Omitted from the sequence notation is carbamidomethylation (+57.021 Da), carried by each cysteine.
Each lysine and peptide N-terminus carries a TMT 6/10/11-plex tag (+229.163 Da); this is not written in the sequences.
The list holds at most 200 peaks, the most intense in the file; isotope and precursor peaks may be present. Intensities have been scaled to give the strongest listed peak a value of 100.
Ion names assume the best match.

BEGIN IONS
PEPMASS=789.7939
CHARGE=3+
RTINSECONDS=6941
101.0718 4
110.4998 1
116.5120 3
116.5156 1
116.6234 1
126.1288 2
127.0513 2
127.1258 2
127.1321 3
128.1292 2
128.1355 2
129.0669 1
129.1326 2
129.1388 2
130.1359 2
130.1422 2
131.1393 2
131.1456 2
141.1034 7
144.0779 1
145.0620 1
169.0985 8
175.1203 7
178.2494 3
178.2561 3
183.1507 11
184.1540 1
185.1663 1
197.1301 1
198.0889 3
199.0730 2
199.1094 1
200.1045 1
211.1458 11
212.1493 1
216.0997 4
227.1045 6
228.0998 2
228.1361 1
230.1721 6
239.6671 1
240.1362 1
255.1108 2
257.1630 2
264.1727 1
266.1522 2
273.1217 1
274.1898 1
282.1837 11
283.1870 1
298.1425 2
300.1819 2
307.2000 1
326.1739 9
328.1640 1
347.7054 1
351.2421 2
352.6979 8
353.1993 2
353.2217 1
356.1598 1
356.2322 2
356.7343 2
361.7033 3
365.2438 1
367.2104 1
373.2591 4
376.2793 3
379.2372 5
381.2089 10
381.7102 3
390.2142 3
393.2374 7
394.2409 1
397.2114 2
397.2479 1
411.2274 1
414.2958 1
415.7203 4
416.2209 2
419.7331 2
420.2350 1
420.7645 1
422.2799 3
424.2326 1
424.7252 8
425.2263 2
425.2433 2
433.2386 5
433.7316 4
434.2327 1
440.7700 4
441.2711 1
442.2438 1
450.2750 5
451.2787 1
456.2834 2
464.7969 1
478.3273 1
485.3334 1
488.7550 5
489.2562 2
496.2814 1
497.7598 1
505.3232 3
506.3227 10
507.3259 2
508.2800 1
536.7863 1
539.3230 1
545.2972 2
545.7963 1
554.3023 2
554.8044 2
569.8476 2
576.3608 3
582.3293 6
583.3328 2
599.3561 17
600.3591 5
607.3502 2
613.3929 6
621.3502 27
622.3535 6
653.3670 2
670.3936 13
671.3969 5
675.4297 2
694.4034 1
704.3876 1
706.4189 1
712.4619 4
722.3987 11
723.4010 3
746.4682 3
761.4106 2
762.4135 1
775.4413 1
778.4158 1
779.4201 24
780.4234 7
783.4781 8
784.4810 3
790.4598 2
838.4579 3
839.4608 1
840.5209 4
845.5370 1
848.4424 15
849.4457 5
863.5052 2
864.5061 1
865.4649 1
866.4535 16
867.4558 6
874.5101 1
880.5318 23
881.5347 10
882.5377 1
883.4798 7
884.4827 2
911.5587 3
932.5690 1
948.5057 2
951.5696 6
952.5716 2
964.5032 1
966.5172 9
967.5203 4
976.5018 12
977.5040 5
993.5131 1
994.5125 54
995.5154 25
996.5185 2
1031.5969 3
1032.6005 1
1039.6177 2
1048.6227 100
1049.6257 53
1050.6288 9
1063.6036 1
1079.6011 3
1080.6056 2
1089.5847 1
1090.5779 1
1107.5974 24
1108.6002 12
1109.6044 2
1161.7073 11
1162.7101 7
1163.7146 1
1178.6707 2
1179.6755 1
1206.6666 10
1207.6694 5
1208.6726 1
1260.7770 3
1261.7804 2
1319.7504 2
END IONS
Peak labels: 175.1203 = y1 +R; 274.1898 = y2 +V; 373.2591 = y3 +V; 599.3561 = y5 +PE; 300.1819 = y5²⁺; 670.3936 = y6 +A; 783.4781 = y7 +L; 880.5318 = y8 +P; 440.7700 = y8²⁺; 951.5696 = y9 +A; 1048.6227 = y10 +P; 1161.7073 = y11 +I; 1260.7770 = y12 +V; 393.2374 = b1 +Y; 506.3227 = b2 +I; 621.3502 = b3 +D; 722.3987 = b4 +T; 779.4201 = b5 +G; 866.4535 = b6 +S; 994.5125 = b7 +Q; 1107.5974 = b8 +L; 1206.6666 = b9 +V; 1319.7504 = b10 +I; 257.1630 = y2-NH3; 356.2322 = y3-NH3; 582.3293 = y5-NH3; 653.3670 = y6-NH3; 863.5052 = y8-NH3; 1031.5969 = y10-NH3; 704.3876 = b4-H2O; 761.4106 = b5-H2O; 848.4424 = b6-H2O; 976.5018 = b7-H2O; 1089.5847 = b8-H2O; 1090.5779 = b8-NH3; 365.2438 = a1; 478.3273 = a2; 694.4034 = a4; 838.4579 = a6; 966.5172 = a7; 1079.6011 = a8; 1178.6707 = a9; 127.0513 = int GS-H2O; 141.1034 = int PA-CO; 145.0620 = int GS; 169.0985 = int PA; 183.1507 = int IP-CO; 198.0889 = int SQ-H2O; 199.1094 = int PE-CO; 211.1458 = int IP; 216.0997 = int SQ; 227.1045 = int PE; 255.1108 = int GSQ-H2O; 266.1522 = int PAP; 273.1217 = int GSQ; 282.1837 = int IPA; 298.1425 = int APE; 326.1739 = int PEV; 353.2217 = int APLA; 379.2372 = int IPAP; 397.2114 = int APEV; 411.2274 = int LAPE; 425.2433 = int PEVV; 450.2750 = int PAPLA; 508.2800 = int PLAPE; 607.3502 = int PLAPEV; 101.0718 = immonium Q; 230.1721 = cleaved tag; 126.1288 = tag reporter; 127.1258 = tag reporter; 127.1321 = tag reporter; 128.1292 = tag reporter; 128.1355 = tag reporter; 129.1326 = tag reporter; 129.1388 = tag reporter; 130.1359 = tag reporter; 130.1422 = tag reporter; 131.1393 = tag reporter; 131.1456 = tag reporter; 184.1540 = int IP-CO+i; 212.1493 = int IP+i; 283.1870 = int IPA+i; 394.2409 = b1+i; 441.2711 = y8²⁺+i; 451.2787 = int PAPLA+i; 507.3259 = b2+i; 583.3328 = y5-NH3+i; 600.3591 = y5+i; 622.3535 = b3+i; 671.3969 = y6+i; 723.4010 = b4+i; 762.4135 = b5-H2O+i; 780.4234 = b5+i; 784.4810 = y7+i; 839.4608 = a6+i; 849.4457 = b6-H2O+i; 864.5061 = y8-NH3+i; 867.4558 = b6+i; 881.5347 = y8+i; 882.5377 = y8+2i; 952.5716 = y9+i; 967.5203 = a7+i; 977.5040 = b7-H2O+i; 995.5154 = b7+i; 996.5185 = b7+2i; 1032.6005 = y10-NH3+i; 1049.6257 = y10+i; 1050.6288 = y10+2i; 1080.6056 = a8+i; 1108.6002 = b8+i; 1109.6044 = b8+2i; 1162.7101 = y11+i; 1163.7146 = y11+2i; 1179.6755 = a9+i; 1207.6694 = b9+i; 1208.6726 = b9+2i; 1261.7804 = y12+i
Interpretation: YIDTGSQLVIPAPLAPEVVR (0.99)
Precursor mass error: +7.9 ppm; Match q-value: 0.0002; Source protein: D-alanine--D-alanine ligase (ddl, B8FWD5); Position in protein: 258-277; Species: Desulfitobacterium hafniense; Neutral mass: 2366.360 Da
Likely also present: AIAQVQAQVADLSVAVAEK, charge 3, m/z 790.47; its peaks: 376.2793 = y1; 414.2958 = b2; 485.3334 = b3; 505.3232 = y2; 576.3608 = y3; 613.3929 = b4; 675.4297 = y4; 712.4619 = b5; 746.4682 = y5; 840.5209 = b6; 845.5370 = y6; 911.5587 = b7; 932.5690 = y7; 1039.6177 = b8

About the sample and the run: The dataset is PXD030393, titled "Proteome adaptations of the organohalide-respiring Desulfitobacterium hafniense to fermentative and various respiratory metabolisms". The origin of the sample is Desulfitobacterium hafniense DCB-2. The sample: strain: DCB-2; material: cells; extract: OFF-Gel peptide fraction; fraction: 01. Digestion was done with trypsin. Instrument and fragmentation method: Orbitrap Fusion Lumos, HCD.